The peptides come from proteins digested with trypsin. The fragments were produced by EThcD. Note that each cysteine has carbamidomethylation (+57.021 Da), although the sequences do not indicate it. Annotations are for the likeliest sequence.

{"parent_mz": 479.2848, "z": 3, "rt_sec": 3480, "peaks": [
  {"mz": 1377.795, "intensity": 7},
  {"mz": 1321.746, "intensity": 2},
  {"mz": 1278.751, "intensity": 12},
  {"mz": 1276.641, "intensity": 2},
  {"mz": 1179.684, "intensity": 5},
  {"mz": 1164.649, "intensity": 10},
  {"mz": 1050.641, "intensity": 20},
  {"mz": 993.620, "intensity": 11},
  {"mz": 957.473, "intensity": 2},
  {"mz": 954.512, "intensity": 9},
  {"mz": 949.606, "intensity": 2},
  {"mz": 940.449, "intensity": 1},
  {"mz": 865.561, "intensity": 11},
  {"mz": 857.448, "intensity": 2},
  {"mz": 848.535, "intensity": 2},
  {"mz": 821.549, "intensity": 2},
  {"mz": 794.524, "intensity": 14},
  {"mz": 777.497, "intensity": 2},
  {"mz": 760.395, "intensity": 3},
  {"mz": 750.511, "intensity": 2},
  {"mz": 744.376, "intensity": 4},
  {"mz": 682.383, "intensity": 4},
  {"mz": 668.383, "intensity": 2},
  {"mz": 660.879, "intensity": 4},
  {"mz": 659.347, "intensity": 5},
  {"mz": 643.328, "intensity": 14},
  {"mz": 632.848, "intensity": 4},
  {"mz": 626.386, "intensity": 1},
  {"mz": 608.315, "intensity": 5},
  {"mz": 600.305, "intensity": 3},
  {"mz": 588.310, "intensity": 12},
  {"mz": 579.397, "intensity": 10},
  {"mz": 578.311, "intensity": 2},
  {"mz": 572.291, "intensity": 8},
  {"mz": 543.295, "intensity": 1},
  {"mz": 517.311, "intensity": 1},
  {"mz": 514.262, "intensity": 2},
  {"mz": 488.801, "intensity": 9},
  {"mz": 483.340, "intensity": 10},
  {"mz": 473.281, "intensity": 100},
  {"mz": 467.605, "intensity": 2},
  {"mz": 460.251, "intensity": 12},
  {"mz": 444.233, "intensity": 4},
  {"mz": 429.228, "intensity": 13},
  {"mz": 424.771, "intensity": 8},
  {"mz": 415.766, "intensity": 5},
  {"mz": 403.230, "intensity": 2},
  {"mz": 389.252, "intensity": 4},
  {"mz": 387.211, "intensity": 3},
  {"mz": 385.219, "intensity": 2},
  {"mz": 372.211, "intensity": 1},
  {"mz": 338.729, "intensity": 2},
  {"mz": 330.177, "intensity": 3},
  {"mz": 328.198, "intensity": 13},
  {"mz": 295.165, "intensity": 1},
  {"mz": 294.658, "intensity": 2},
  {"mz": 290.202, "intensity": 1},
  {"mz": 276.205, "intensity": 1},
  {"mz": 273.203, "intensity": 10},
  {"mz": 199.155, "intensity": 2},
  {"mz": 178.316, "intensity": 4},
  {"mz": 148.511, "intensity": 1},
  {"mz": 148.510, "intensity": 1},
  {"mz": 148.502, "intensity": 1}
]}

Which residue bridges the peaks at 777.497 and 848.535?
Delta = 71.038; match: alanine (A) (residue mass 71.037).

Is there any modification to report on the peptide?
Negative.

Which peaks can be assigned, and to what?
  403.230 y3
  460.251 y4
  588.310 y5
  294.658 y5^2
  659.347 y6
  330.177 y6^2
  760.395 y7
  857.448 y8
  429.228 y8^2
  387.211 z3
  444.233 z4
  572.291 z5
  643.328 z6
  744.376 z7
  954.512 z9
  1164.649 z11
  660.879 z12^2
  579.397 b5
  290.202 b5^2
  338.729 b6^2
  777.497 b7
  389.252 b7^2
  848.535 b8
  424.771 b8^2
  488.801 b9^2
  517.311 b10^2
  273.203 c2
  483.340 c4
  794.524 c7
  865.561 c8
  993.620 c9
  1050.641 c10
  1179.684 c11
  1278.751 c12
  385.219 y3-H2O
  415.766 b8-H2O^2
  473.281 p-H2O^3

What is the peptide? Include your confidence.
VRLPLPTAQGEVR
Estimated probability: 99%

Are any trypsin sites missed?
The chain stayed uncut after R2, which makes 1.

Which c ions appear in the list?
c2, c4, c7, c8, c9, c10, c11 and c12.

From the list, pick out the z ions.
z3, z4, z5, z6, z7, z9, z11 and z12.

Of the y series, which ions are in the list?
y3, y4, y5, y6, y7 and y8.